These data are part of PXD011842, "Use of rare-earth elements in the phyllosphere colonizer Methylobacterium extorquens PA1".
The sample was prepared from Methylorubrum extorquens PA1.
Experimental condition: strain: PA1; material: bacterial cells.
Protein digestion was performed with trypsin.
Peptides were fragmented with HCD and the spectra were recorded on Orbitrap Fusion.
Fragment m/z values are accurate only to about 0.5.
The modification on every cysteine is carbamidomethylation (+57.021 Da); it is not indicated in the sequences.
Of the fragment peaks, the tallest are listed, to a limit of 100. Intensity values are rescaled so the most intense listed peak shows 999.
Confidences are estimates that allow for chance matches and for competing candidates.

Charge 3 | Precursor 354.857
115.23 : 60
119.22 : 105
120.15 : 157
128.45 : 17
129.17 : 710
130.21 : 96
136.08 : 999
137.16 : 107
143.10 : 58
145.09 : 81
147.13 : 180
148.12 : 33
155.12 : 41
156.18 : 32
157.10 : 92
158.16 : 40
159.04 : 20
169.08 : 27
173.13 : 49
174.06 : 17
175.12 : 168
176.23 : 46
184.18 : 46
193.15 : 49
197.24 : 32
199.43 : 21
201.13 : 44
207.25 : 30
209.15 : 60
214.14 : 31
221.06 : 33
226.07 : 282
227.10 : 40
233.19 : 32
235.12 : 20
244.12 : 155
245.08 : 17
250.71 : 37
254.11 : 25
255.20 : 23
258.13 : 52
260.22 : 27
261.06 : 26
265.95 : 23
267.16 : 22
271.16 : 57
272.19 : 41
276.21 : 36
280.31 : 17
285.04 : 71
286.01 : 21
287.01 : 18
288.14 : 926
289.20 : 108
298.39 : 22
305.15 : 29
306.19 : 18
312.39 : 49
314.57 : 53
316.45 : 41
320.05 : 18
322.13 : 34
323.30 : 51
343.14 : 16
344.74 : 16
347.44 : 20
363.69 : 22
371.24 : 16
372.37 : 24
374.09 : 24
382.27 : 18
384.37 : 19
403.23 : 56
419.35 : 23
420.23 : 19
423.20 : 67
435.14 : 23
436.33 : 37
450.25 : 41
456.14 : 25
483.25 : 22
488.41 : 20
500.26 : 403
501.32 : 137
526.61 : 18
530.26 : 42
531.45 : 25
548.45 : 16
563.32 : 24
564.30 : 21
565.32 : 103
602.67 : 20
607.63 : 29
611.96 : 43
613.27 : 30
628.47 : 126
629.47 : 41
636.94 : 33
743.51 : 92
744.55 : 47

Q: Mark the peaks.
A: [(175.12, "y1"), (288.14, "y2"), (403.23, "y3"), (500.26, "y4"), (628.47, "y5"), (743.51, "y6"), (221.06, "b2"), (435.14, "b4"), (563.32, "b5"), (157.10, "y1-18"), (136.08, "imm Y"), (501.32, "y4+i"), (629.47, "y5+i"), (744.55, "y6+i")]

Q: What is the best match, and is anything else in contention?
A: YGVDKPDLR
Match probability: 0.99

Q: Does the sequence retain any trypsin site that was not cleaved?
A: The peptide contains none.

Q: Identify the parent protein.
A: Aspartate--tRNA(Asp/Asn) ligase (aspS, B7KN33), residues 286 to 294.